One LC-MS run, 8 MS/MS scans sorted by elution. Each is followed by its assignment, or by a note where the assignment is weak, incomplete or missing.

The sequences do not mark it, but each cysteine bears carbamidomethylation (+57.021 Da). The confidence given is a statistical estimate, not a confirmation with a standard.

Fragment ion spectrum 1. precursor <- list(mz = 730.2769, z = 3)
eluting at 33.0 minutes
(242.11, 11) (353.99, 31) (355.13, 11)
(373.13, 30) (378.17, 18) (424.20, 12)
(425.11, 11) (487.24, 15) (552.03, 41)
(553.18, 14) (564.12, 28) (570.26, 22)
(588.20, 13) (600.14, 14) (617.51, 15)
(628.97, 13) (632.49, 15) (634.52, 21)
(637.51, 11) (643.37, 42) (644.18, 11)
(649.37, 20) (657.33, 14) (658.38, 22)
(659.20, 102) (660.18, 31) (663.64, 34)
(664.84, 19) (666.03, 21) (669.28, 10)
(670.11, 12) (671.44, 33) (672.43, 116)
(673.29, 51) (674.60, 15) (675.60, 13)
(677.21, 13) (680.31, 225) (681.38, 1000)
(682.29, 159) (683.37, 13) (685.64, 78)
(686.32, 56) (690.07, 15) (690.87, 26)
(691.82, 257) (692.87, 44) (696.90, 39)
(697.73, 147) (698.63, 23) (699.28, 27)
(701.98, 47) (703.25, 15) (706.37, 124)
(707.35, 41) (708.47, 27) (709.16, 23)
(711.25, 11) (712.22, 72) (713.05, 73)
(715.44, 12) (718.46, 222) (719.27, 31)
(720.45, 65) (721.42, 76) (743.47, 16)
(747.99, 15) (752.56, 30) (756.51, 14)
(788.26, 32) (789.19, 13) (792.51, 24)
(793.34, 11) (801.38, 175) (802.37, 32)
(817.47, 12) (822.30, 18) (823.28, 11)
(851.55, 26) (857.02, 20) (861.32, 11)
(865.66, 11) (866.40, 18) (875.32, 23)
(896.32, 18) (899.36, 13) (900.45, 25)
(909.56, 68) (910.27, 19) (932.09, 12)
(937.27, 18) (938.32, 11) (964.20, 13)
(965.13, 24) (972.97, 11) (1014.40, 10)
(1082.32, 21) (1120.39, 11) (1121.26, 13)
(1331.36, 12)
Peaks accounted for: y19-H2O 3+ 681.38 | y12 2+ 680.31 | y15 2+ 801.38 | prec-H3PO4 3+ 697.73 | y6 659.20 | y7 788.26 | y6 M+1 660.18 | y15-H3PO4 2+ 752.56 | y3 373.13 | y8 875.32 | y7 M+1 789.19
Plausible peptides:
- ENQSEGKGSDS[Phospho]DSEGDNPEK - uncertain
- ENQSEGKGS[Phospho]DSDSEGDNPEK - uncertain
- ENQSEGKGSDSDS[Phospho]EGDNPEK - outside chance
The fragments leave the site open.
Species: Mus musculus

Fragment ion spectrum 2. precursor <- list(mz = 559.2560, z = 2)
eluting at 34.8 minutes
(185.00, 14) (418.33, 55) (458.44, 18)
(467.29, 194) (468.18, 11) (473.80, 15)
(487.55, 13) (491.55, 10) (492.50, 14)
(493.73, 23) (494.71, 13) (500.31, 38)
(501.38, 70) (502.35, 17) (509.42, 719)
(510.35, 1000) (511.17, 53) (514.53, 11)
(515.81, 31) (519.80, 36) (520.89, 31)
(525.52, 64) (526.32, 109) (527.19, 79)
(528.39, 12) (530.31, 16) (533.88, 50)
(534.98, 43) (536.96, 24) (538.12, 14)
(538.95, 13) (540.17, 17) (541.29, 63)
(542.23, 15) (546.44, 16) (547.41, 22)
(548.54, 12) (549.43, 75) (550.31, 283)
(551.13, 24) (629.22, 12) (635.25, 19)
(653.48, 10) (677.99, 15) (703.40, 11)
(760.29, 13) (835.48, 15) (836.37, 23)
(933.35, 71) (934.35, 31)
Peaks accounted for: prec-H3PO4 2+ 510.35 | prec-H2O 2+ 550.31 | y9 2+ 467.29 | y9 933.35 | y5 541.29 | y9-H3PO4 2+ 418.33 | y9 M+1 934.35 | y10 2+ 515.81 | y8 836.37 | y5 M+1 542.23 | y9-H3PO4 835.48 | b9-H3PO4 760.29
Plausible peptides:
- SPPGGT[Phospho]HGSLK - probable
- SPPGGTHGS[Phospho]LK - outside chance
The fragments leave the site open.
Chemical formula: C44H73N14O18P; Calculated monoisotopic mass: 1116.4965 Da; Species: Mus musculus; Residues the ladder does not order: G4-T6, H7-K11

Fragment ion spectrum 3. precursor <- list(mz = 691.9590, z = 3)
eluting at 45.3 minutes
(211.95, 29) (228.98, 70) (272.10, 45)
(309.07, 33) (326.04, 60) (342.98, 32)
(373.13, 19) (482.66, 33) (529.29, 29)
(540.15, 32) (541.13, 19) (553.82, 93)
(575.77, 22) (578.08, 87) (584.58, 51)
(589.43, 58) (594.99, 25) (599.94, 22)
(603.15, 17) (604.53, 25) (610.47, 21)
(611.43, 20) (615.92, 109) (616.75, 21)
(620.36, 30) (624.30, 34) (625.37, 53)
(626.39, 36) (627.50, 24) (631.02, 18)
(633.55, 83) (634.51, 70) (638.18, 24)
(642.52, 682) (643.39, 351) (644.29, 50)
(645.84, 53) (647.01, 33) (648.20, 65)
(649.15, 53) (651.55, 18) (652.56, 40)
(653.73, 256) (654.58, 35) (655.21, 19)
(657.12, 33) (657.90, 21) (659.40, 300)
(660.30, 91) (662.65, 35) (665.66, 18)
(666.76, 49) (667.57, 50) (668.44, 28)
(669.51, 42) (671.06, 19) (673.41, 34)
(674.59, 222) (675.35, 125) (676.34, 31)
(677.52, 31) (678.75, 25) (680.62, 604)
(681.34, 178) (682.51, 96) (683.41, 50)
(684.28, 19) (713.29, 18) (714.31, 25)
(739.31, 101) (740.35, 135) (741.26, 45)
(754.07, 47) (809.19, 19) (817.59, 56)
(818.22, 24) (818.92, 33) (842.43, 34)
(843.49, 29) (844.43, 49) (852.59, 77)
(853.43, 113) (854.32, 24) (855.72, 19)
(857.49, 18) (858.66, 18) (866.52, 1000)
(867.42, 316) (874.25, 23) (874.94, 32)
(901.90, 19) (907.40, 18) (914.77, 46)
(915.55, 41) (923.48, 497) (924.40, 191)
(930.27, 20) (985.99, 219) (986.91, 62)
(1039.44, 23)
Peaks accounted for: y16 2+ 866.52 | y17 2+ 923.48 | prec-H3PO4 3+ 659.40 | y10 2+ 553.82 | y16 3+ 578.08 | b2 228.98 | y2 272.10 | b10 1039.44
Plausible peptides:
- NNNPQSELAAAHGDSES[Phospho]PR - probable
- NNNPQSELAAAHGDS[Phospho]ESPR - outside chance
The fragments leave the site open.
Chemical formula: C79H125N28O36P; Calculated monoisotopic mass: 2072.8549 Da; Species: Mus musculus; Residues the ladder does not order: P4-A9, A11-S17, P18-R19

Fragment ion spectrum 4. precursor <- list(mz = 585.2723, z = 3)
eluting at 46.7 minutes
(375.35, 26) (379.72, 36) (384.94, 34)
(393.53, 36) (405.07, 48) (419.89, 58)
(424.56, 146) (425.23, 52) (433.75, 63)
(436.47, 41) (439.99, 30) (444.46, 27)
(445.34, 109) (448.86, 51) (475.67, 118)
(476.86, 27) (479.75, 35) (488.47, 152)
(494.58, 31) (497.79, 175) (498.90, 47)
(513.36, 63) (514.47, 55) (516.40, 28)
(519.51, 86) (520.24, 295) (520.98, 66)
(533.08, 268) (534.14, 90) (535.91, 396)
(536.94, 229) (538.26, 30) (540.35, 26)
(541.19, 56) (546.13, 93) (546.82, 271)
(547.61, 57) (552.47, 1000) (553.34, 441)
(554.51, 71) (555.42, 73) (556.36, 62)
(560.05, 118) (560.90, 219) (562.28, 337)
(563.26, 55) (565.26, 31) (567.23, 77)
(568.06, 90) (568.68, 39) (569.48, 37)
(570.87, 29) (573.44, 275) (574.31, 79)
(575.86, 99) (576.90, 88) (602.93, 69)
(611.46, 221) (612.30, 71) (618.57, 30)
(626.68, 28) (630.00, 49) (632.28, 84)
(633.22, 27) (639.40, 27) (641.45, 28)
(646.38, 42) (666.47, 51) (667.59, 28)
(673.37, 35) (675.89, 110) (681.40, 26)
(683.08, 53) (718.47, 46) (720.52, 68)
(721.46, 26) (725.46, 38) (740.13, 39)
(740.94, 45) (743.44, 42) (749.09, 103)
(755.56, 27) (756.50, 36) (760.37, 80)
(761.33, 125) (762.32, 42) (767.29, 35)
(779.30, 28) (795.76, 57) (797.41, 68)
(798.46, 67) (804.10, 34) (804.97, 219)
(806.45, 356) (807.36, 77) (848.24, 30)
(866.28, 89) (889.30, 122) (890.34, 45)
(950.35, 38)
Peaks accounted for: y14 2+ 806.45 | b11-H3PO4 2+ 562.28 | b11 2+ 611.46 | b9 2+ 497.79 | y9 2+ 488.47 | b7-H2O 761.33 | y13 2+ 749.09 | b8 866.28 | b6-H2O 632.28 | y7 760.37 | y6 646.38 | b7 779.30
Plausible peptides:
- AADKS[Phospho]PESQNLIDGTK - secure
Chemical formula: C69H117N20O31P; Calculated monoisotopic mass: 1752.7931 Da; Residues the ladder does not order: K4-E7, I12-K16

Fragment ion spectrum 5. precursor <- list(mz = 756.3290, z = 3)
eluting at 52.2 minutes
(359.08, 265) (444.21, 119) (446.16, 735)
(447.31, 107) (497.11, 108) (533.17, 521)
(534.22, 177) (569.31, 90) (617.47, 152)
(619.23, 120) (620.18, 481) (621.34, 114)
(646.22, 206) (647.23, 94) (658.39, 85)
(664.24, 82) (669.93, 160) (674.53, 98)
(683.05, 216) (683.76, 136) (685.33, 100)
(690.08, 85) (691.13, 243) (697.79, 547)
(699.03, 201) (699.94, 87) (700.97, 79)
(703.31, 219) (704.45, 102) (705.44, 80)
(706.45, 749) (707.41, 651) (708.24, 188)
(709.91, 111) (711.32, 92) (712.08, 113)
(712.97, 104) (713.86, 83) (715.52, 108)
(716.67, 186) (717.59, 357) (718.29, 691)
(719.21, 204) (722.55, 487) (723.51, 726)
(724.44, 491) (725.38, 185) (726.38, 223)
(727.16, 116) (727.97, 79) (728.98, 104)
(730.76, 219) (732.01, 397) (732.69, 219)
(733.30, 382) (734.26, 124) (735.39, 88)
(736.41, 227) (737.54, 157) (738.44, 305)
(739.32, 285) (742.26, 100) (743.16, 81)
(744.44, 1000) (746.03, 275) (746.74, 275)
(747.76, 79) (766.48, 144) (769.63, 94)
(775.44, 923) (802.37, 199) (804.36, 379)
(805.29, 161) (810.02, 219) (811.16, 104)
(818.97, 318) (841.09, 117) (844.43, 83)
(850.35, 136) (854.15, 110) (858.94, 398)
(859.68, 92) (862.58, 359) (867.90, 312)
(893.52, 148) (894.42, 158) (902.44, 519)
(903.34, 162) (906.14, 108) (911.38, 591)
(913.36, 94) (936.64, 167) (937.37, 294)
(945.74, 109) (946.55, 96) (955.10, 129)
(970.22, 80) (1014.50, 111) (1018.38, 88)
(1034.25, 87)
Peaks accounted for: y15 2+ 775.44 | y4 446.16 | prec-H3PO4 3+ 723.51 | b5 718.29 | b16 2+ 911.38 | y5 533.17 | b5-H3PO4 620.18 | b12 2+ 732.01 | y7 733.30 | y8 804.36 | b16-H3PO4 2+ 862.58 | b15-H3PO4 2+ 818.97 | b15 2+ 867.90 | y3 359.08 | y6 646.22 | b5 M+1 719.21 | y5 M+1 534.22 | y8 M+1 805.29 | y12 2+ 617.47 | y7 M+1 734.26 | b5-H3PO4 M+1 621.34 | y4 M+1 447.31 | y6 M+1 647.23 | y10 1018.38 | b8 1034.25
Plausible peptides:
- RQS[Phospho]S[Phospho]VTSQSQDVASLSSPSR - uncertain
- RQS[Phospho]SVTSQS[Phospho]QDVASLSSPSR - outside chance
- RQSS[Phospho]VTSQS[Phospho]QDVASLSSPSR - outside chance
- RQS[Phospho]SVTS[Phospho]QSQDVASLSSPSR - outside chance
The fragments leave the site open.

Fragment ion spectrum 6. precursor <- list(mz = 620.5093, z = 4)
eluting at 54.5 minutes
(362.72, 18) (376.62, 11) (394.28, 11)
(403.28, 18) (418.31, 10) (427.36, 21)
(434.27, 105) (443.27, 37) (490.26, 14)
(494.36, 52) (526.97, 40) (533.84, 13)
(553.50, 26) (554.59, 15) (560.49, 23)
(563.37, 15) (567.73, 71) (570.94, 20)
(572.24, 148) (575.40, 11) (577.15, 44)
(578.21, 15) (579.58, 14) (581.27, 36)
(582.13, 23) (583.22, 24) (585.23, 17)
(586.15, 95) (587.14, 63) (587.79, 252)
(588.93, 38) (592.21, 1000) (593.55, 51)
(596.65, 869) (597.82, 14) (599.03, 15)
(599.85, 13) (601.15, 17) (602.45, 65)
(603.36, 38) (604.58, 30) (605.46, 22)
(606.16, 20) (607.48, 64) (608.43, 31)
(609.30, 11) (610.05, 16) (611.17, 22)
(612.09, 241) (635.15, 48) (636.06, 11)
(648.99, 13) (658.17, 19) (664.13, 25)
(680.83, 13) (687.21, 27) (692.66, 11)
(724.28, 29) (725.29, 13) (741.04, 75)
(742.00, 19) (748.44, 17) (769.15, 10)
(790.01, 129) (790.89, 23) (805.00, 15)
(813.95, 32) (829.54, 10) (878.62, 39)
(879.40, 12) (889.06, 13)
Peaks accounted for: b13 2+ 587.79 | b18 3+ 586.15 | y5 577.15 | b17 2+ 813.95 | y6 724.28 | y5 M+1 578.21 | y6 M+1 725.29
Plausible peptides:
- ASPALGSGHHDGSGDS[Phospho]LEM[Oxidation]SSLDR - uncertain
- AS[Phospho]PALGSGHHDGSGDSLEM[Oxidation]SSLDR - outside chance
- ASPALGSGHHDGS[Phospho]GDSLEM[Oxidation]SSLDR - outside chance
- ASPALGS[Phospho]GHHDGSGDSLEM[Oxidation]SSLDR - outside chance
The fragments leave the site open.

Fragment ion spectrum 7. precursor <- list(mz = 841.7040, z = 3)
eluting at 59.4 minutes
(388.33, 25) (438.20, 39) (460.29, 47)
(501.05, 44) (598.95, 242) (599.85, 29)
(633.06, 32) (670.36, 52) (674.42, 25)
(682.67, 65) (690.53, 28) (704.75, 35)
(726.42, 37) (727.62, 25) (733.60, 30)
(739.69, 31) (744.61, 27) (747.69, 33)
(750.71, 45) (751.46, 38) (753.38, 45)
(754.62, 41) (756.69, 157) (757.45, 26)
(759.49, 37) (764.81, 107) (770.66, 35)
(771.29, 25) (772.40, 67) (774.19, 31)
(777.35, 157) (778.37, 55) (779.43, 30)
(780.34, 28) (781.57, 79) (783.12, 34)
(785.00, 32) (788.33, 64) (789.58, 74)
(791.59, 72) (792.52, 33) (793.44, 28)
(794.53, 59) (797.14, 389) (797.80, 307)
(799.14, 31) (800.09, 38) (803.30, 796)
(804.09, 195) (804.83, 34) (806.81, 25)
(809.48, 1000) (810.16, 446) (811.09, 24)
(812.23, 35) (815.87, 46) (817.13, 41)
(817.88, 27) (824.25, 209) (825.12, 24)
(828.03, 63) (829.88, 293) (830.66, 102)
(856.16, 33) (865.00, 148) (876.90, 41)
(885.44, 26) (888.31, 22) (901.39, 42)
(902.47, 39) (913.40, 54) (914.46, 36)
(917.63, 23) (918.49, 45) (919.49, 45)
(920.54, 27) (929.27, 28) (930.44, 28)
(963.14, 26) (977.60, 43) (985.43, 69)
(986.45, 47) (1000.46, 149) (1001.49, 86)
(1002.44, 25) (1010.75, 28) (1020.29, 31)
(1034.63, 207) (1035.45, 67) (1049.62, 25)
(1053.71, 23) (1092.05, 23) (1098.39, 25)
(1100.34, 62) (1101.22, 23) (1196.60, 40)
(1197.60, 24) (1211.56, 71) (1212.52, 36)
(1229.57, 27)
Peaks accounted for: prec-H3PO4 3+ 809.48 | b14-H2O 2+ 797.14 | y11 2+ 598.95 | y18 2+ 1034.63 | b7-H2O 777.35 | b14-H3PO4 2+ 756.69 | y9 1000.46 | y15 2+ 865.00 | y9 M+1 1001.49 | y8 913.40 | y6 670.36 | y11 1196.60 | y8 M+1 914.46 | b11-H3PO4 1229.57
Plausible peptides:
- EPTKPLES[Phospho]PTS[Phospho]PVSNETTSSFK - probable
- EPTKPLES[Phospho]PT[Phospho]SPVSNETTSSFK - outside chance
The fragments leave the site open.
Chemical formula: C102H165N25O45P2; Calculated monoisotopic mass: 2522.0867 Da; Species: Mus musculus; Residues the ladder does not order: E1-K4, P5-E7, S8-S11, P12-V13, N15-E16, T17-K22

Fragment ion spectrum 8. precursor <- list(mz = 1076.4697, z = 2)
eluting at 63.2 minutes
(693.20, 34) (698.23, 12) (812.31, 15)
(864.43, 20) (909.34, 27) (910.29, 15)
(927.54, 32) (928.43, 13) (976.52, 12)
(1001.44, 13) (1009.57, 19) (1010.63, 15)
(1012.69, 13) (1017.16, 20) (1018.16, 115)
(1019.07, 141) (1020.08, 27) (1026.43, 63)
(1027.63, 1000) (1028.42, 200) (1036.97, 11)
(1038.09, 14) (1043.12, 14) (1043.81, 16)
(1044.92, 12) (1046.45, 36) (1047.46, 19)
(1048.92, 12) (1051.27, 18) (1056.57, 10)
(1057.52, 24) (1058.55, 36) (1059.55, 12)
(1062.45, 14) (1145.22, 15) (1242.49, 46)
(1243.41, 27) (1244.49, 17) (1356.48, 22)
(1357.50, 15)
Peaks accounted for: prec-H3PO4 2+ 1027.63 | y10 1242.49 | y8 1046.45 | y5 693.20 | y16-H3PO4 2+ 927.54 | b11 1243.41 | y11 1356.48 | y14 2+ 864.43 | y8 M+1 1047.46 | b11 M+1 1244.49 | y11 M+1 1357.50 | b8-H3PO4 812.31 | b7-H3PO4 698.23
Plausible peptides:
- SLGS[Phospho]EEINPVHTDNFQER - favoured
- S[Phospho]LGSEEINPVHTDNFQER - outside chance
The fragments leave the site open.
Species: Mus musculus

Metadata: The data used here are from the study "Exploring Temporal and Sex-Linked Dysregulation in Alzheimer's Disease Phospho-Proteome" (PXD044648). Sample from Mus musculus. Experimental condition: material: hippocampus; time: 9 months of age; extract: TiO2-enriched phosphopeptides. Proteins were digested with trypsin. The instrument was LTQ Orbitrap Elite, and the fragmentation method was CID. Fragment tolerance: 0.5 m/z.